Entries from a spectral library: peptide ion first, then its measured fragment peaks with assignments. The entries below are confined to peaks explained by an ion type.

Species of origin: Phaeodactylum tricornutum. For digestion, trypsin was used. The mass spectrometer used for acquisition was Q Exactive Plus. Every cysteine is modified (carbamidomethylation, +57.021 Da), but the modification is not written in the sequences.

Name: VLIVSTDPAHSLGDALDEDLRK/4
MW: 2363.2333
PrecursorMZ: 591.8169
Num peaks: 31
185.1639 100 a2
213.1587 63 b2
306.1544 6 internal PAH
326.2415 8 b3
393.1863 4 internal PAHS
416.2960 28 y3
444.7395 4 y7++
480.2579 5 y8++
546.2774 6 y15+++
660.3646 18 y5
666.3378 2 y12++
725.8649 4 y13-H2O++
734.8701 14 y13++
757.3782 5 y6-H2O
775.3897 33 y6
809.9105 5 y15-H2O++
810.4036 8 y15-NH3++
818.9142 27 y15++
876.4269 5 y16++
888.4745 7 y7
926.9553 5 y17++
959.5127 12 y8
961.9564 5 y18-NH3++
970.4693 19 y18++
1020.0018 3 y19++
1020.5103 5 y19++ iso1
1074.5294 2 y9
1131.5615 14 y10
1244.6432 7 y11
1331.6754 15 y12
1468.7412 3 y13
Assignment confidence: 0.99

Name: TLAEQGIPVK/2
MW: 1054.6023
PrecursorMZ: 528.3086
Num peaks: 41
74.0605 10 a1
84.0447 11 immonium E-H2O
84.0811 15 immonium K-NH3
86.0967 50 immonium L/I
101.0710 18 immonium Q
102.0550 7 immonium E
129.1018 27 y1-H2O
130.0857 9 y1-NH3
143.1173 9 internal GI-CO
147.1122 20 y1
157.1328 3 internal LA-CO
158.0918 1 internal QG-CO
171.1122 3 internal GI
173.0914 5 internal AE-CO
185.1275 3 internal LA
186.0876 2 internal QG
187.1434 100 a2
197.1277 10 b2-H2O
201.0861 6 internal AE
215.1381 26 b2
230.1125 1 internal EQ-CO
240.0969 2 internal EQ-H2O
246.1799 4 y2
258.1077 2 internal EQ
268.1644 2 b3-H2O
286.1749 4 b3
297.1208 2 internal EQG-H2O
299.1704 3 internal QGI
315.1274 2 internal EQG
325.2202 2 y3-H2O
329.1442 3 internal AEQ
343.2326 52 y3
386.1650 7 internal AEQG
397.2045 2 b4-H2O
456.3151 2 y4
513.3372 6 y5
582.2841 1 b6-H2O
624.3715 3 y6-NH3
641.3981 4 y6
770.4373 5 y7
841.4727 19 y8
Assignment confidence: 0.99

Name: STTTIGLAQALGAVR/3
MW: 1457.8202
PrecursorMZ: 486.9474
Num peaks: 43
101.0711 23 immonium Q
112.0865 3 immonium R-NH3
129.0658 4 internal GA
143.1175 19 internal IG-CO
157.1332 12 internal LA-CO
158.0920 9 y1-NH3
161.0916 16 a2
171.0755 7 b2-H2O
171.1122 16 internal IG
175.1187 43 y1
185.0917 9 internal TT-H2O
185.1278 7 internal LA
187.1434 13 internal TI-CO
189.0864 14 b2
197.1278 5 internal TI-H2O
200.1024 17 internal AQ
203.1006 2 internal TT
215.1378 7 internal TI
228.1325 3 internal GAV
242.1494 14 internal GLA
257.1604 15 y2-NH3
271.1403 2 internal AQA
272.1225 10 b3-H2O
272.1584 2 internal TIG
274.1862 8 y2
284.1942 3 internal IGL
313.1858 8 internal LAQ
345.2231 14 y3
355.2346 2 internal IGLA
373.1671 11 b4-H2O
385.2204 7 y4-NH3
402.2444 100 y4
498.3021 2 y5-NH3
515.3290 53 y5
543.2750 9 b6-H2O
561.2854 3 b6
586.3650 63 y6
656.3569 3 b7-H2O
697.3998 12 y7-NH3
714.4238 28 y7
768.4308 2 y8-NH3
785.4570 19 y8
955.5657 13 y10
Assignment confidence: 0.99